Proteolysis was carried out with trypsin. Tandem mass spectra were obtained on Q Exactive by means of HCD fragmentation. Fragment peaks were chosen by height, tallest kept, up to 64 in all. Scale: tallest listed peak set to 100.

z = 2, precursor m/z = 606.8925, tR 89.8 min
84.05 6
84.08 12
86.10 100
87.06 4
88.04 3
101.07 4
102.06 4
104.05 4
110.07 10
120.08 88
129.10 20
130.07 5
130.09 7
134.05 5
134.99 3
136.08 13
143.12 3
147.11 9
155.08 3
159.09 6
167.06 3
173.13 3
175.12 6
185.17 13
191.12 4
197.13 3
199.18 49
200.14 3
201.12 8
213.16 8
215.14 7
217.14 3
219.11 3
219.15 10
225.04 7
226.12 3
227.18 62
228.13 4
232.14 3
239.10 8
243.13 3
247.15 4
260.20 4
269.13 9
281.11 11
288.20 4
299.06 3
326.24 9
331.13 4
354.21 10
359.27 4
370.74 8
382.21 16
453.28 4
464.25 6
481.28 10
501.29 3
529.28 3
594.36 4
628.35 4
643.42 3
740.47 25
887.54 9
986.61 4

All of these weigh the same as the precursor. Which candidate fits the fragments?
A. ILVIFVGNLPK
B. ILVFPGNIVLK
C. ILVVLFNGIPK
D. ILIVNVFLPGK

B, which is ILVFPGNIVLK. For the b and y ions, the match counts are 5 for A, 10 for B, 5 for C and 3 for D.

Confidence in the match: 99%
Annotated peaks: {"84.08": "immonium K-NH3", "86.10": "immonium L/I", "87.06": "immonium N", "120.08": "immonium F", "129.10": "y1-H2O", "130.09": "y1-NH3", "147.11": "y1", "155.08": "int(PG)", "185.17": "int(LV-CO)", "199.18": "a2", "200.14": "int(NI-CO)", "213.16": "int(LV)", "219.15": "int(VF-CO)", "227.18": "b2", "228.13": "int(NI)", "247.15": "int(VF)", "260.20": "y2", "269.13": "int(PGN)", "326.24": "b3", "359.27": "y3", "370.74": "y7^2+", "382.21": "int(PGNI)", "481.28": "int(PGNIV)", "594.36": "int(PGNIVL)", "643.42": "y6", "740.47": "y7", "887.54": "y8", "986.61": "y9"}